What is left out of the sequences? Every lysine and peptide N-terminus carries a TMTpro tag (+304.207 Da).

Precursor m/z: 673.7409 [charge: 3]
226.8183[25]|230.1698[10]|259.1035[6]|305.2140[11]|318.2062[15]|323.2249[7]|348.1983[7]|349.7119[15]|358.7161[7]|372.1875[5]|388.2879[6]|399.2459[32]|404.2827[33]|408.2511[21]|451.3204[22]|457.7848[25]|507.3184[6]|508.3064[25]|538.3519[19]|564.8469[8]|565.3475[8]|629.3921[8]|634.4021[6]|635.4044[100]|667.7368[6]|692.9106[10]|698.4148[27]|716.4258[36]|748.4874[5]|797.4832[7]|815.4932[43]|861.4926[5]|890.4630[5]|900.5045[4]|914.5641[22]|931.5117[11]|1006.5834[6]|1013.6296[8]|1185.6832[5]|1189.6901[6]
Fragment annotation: 451.3204: y1 +K | 538.3519: y2 +S | 635.4044: y3 +P | 318.2062: y3++ | 748.4874: y4 +L | 1006.5834: y7 +SGN | 404.2827: b1 +V | 629.3921: b4 +PAG | 716.4258: b5 +S | 815.4932: b6 +V | 914.5641: b7 +V | 1013.6296: b8 +V | 698.4148: b5-H2O | 797.4832: b6-H2O | 667.7368: p-H2O+++ | 259.1035: int(SGN) | 372.1875: int(SGNL) | 305.2140: tag ion
Ranking:
- VPAGSVVVSGNLPSK (high)
Elemental formula: C78[13C]14H157N19[15N]4O26 | Monoisotopic mass: 2018.2021 Da | Error: -0.6 ppm | Explained intensity: 60% | Bonds covered: 10 of 14 | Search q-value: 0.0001 | Order not fixed by the main ion series: P2-G4, S9-N11

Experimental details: The proteins had been digested by trypsin. Which instrument? Orbitrap Fusion Lumos.